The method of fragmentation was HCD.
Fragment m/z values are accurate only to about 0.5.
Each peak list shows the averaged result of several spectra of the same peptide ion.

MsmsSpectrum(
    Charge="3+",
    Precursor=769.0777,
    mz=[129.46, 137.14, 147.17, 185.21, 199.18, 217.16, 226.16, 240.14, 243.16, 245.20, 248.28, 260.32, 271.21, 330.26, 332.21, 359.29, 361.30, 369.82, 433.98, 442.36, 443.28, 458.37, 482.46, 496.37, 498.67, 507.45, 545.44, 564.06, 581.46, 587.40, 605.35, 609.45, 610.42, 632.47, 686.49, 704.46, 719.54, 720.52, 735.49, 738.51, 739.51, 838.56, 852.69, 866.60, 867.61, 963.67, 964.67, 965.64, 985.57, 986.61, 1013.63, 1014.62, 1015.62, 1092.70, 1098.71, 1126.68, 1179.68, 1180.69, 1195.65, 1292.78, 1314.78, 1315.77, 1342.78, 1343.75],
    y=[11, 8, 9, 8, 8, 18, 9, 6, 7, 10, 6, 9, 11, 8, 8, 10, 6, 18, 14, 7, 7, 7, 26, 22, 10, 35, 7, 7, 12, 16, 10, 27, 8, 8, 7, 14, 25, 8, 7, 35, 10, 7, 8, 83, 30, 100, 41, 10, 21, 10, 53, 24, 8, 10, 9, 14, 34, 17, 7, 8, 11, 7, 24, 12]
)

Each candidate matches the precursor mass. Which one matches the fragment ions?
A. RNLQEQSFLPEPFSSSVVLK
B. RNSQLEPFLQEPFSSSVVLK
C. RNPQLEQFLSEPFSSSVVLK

C, which is RNPQLEQFLSEPFSSSVVLK. Per candidate, the matched b and y ions number 15 for A, 17 for B and 25 for C.

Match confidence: near certain
Identified fragments:
m/z 963.67: y9
m/z 866.60: y8
m/z 1013.63: b8
m/z 964.67: y9 M+1
m/z 507.45: b8 2+
m/z 738.51: b6
m/z 1179.68: y11
m/z 867.61: y8 M+1
m/z 609.45: b5
m/z 482.46: y9 2+
m/z 719.54: y7
m/z 1014.62: b8 M+1
m/z 1342.78: b11
m/z 496.37: b4
m/z 985.57: a8
m/z 369.82: b6 2+
m/z 1180.69: y11 M+1
m/z 433.98: b7 2+ or y8 2+
m/z 1126.68: b9
m/z 581.46: a5 or y11-H2O 2+
m/z 1343.75: b11 M+1
m/z 271.21: b2
m/z 739.51: b6 M+1
m/z 1092.70: y10
m/z 359.29: y3
m/z 1098.71: a9
m/z 260.32: y2
m/z 147.17: y1
m/z 632.47: y6
m/z 1292.78: y12
m/z 610.42: b5 M+1
m/z 1195.65: b10-H2O
m/z 564.06: b9 2+
m/z 838.56: a7
m/z 458.37: y4
m/z 545.44: y5